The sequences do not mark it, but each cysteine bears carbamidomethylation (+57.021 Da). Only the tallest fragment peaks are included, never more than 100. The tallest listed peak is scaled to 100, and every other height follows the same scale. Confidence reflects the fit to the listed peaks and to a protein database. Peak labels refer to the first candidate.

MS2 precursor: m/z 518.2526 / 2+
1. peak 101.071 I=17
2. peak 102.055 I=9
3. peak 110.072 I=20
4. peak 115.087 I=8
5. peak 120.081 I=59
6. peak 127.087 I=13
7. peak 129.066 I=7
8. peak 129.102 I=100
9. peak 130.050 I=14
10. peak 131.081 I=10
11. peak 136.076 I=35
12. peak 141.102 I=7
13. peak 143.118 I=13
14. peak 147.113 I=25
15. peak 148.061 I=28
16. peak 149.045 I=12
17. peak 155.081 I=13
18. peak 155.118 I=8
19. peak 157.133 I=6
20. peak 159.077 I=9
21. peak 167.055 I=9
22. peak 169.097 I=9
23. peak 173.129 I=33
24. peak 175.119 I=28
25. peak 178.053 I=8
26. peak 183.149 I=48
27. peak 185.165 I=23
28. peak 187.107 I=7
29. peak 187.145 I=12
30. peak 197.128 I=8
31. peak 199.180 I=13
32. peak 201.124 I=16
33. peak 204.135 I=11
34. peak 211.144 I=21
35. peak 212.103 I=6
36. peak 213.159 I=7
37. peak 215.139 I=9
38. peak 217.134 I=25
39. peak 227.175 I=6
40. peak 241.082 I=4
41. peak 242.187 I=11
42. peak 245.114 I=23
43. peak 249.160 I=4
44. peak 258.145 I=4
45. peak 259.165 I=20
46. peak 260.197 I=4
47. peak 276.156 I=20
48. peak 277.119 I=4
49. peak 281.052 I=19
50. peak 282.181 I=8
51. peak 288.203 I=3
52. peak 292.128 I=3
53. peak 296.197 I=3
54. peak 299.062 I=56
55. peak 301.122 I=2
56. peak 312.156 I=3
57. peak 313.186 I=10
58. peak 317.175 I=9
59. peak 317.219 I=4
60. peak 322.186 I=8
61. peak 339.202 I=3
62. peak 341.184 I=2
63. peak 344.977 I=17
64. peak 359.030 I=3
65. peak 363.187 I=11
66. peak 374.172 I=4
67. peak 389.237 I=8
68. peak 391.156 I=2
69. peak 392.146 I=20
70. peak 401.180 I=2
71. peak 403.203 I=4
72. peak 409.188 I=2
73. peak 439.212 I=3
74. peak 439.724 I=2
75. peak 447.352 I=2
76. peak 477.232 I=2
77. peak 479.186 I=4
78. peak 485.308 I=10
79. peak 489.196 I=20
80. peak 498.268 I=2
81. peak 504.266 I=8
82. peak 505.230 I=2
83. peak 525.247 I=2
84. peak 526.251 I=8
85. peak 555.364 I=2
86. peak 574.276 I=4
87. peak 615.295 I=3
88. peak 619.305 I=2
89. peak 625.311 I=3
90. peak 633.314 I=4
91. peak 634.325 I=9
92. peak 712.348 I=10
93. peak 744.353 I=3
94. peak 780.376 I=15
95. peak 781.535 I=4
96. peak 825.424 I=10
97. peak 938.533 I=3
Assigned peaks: 148.061 y1 | 276.156 y2 | 389.237 y3 | 504.266 y4 | 633.314 y5 | 780.376 y6 | 439.212 y7^2 | 159.077 b2 | 403.203 b4 | 130.050 y1-18 | 258.145 y2-18 | 615.295 y5-18 | 131.081 a2 | 102.055 E immonium | 120.081 F immonium
Peptide: TGPFEDLKE
Match probability: 95%
Calculated mass: 1034.4920 Da
Mass error: -1.3 ppm
Intensity explained: 17%
Taxon: Mus musculus
Neutral mass: 1034.491 Da
Peptide ends: one end was not made by the enzyme
Order not fixed by the main ion series: T1-G2

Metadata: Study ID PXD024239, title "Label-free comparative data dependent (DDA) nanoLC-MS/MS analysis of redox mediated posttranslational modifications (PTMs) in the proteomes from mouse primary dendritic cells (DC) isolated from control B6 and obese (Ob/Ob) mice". The sample comes from Mus musculus. The digesting enzyme was trypsin. Instrument used: Q Exactive HF.